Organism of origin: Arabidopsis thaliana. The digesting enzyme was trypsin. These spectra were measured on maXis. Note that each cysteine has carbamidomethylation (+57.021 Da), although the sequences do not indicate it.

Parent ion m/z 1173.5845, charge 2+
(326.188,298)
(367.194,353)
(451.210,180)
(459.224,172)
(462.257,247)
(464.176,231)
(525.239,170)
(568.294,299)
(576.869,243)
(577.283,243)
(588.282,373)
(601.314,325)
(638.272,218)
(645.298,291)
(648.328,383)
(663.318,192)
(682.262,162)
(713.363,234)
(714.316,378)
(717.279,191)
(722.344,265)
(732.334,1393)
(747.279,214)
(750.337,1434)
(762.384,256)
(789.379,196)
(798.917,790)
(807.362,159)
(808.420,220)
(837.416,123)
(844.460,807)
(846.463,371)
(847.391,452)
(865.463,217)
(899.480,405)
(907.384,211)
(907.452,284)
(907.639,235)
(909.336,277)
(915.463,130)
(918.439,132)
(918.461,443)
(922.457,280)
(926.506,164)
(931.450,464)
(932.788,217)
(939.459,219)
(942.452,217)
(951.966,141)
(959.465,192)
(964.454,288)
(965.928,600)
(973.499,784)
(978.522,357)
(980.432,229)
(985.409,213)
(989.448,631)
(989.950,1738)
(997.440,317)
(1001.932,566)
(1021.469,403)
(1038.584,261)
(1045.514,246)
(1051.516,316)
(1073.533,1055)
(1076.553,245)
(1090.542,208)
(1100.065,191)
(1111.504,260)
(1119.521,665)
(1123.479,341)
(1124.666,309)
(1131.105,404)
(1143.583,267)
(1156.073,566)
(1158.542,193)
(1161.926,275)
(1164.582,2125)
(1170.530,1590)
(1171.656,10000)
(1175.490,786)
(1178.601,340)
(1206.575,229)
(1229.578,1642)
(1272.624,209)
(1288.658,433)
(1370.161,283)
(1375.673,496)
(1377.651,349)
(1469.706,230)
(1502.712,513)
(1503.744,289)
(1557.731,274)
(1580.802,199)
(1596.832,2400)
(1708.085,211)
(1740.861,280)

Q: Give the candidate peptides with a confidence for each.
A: SIGGSGFGSPPNTLTEPVWDTVK, confident

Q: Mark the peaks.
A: 1596.832 -> y14, 1164.582 -> p-H2O 2+, 750.337 -> b9, 732.334 -> b9-H2O, 1073.533 -> y21 2+, 844.460 -> y7, 798.917 -> y14 2+, 973.499 -> y8, 1502.712 -> b16, 847.391 -> b10, 1288.658 -> y11, 648.328 -> y5, 588.282 -> b7-H2O, 645.298 -> b8-H2O, 1740.861 -> y16, 722.344 -> a9, 462.257 -> y4, 1272.624 -> b14, 663.318 -> b8, 459.224 -> b6

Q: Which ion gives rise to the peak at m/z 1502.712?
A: The identity of the m/z 1502.712 peak is b16: the first 16 residues (SIGGSGFGSPPNTLTE), charge 1+.

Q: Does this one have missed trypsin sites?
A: No missed cleavages.